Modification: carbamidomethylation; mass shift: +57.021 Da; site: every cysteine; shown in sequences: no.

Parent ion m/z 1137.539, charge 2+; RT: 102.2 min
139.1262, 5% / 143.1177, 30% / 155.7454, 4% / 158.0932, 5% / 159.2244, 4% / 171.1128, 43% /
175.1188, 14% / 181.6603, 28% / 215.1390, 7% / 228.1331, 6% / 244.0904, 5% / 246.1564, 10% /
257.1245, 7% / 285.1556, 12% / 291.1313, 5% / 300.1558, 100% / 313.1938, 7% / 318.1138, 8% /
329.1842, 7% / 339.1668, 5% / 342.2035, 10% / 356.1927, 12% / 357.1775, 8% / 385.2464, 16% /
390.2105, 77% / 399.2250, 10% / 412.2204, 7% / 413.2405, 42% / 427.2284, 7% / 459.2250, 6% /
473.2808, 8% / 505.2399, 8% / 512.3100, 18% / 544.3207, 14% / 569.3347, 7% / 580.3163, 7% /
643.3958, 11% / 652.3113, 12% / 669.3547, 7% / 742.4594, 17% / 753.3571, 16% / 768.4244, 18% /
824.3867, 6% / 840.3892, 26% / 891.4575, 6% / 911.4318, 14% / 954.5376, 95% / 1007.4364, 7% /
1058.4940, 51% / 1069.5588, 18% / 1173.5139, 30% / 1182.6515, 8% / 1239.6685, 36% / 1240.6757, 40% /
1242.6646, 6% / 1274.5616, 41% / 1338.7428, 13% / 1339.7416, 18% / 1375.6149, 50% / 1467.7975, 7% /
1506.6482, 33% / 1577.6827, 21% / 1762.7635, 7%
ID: AVEIVGQAMTTDFASTFDGSAR, almost certain, 99%
Molecular formula: C97H152N26O35S; Share of listed intensity explained: 62%; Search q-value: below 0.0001; Taxon: Mycobacterium tuberculosis; Precursor neutral mass: 2273.063 Da; Residues whose order the peaks leave open: A1-V2, G19-S20
Fragment assignments:
a2	143.1177
y1-NH3	158.0932
b2	171.1128
y1	175.1188
y2	246.1564
internal GQA	257.1245
internal VGQ	285.1556
b3	300.1558
internal VEI	342.2035
internal VGQA	356.1927
a4	385.2464
y4	390.2105
internal EIVG	399.2250
b4	413.2405
y5	505.2399
b5	512.3100
b6	569.3347
y6	652.3113
y7	753.3571
b8	768.4244
y8	840.3892
y9	911.4318
y10	1058.4940
y11	1173.5139
y12	1274.5616
y13	1375.6149
y14	1506.6482
y15	1577.6827
y17	1762.7635
Another precursor seems to contribute: LGGEMFGGGQVGLDPDVVAQVAR/2 at m/z 1136.57, with b3 228.1331, b4 357.1775, y4 473.2808, y5 544.3207, y7 742.4594, y9 954.5376, y10 1069.5588, y11 1182.6515, y12 1239.6685, y13 1338.7428

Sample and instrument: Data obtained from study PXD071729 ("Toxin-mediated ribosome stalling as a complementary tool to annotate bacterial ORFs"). Sample organism: Mycobacterium tuberculosis H37Rv. Proteolysis: trypsin. These spectra were measured on Orbitrap Eclipse.